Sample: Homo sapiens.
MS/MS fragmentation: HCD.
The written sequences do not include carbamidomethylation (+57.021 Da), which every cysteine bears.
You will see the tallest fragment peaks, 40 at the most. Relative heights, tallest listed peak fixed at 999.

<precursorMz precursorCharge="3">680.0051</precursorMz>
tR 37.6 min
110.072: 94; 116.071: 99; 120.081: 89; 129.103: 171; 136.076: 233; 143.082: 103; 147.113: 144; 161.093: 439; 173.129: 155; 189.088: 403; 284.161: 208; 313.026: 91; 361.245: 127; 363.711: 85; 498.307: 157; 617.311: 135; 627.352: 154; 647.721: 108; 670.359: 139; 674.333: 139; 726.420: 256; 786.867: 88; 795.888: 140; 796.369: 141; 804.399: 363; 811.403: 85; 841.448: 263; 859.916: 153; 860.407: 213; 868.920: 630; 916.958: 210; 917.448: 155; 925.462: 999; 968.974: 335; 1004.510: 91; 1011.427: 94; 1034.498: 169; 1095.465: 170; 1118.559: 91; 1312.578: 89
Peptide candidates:
- [+42.0106]-QEFIKMTNYDVEHTIK (secure, 99%)
PTMs: acetylation on the N-terminus | Matched intensity: 45% | Species: Homo sapiens | Measured neutral mass: 2036.993 Da | Stretches of unproven order: Q1-T7, T14-I15
Peak assignments: y_1 (147.113); y_3 (361.245); y_4 (498.307); y_5 (627.352); y_6 (726.420); y_6^2 (363.711); y_7 (841.448); y_8 (1004.510); y_9 (1118.559); b_8 (1034.498); b_10 (1312.578); y_1-H2O (129.103); y_15-H2O^2 (925.462); b_5-H2O (670.359); a_1 (143.082); parent-NH3^3 (674.333); immonium H (110.072); immonium F (120.081); immonium Y (136.076)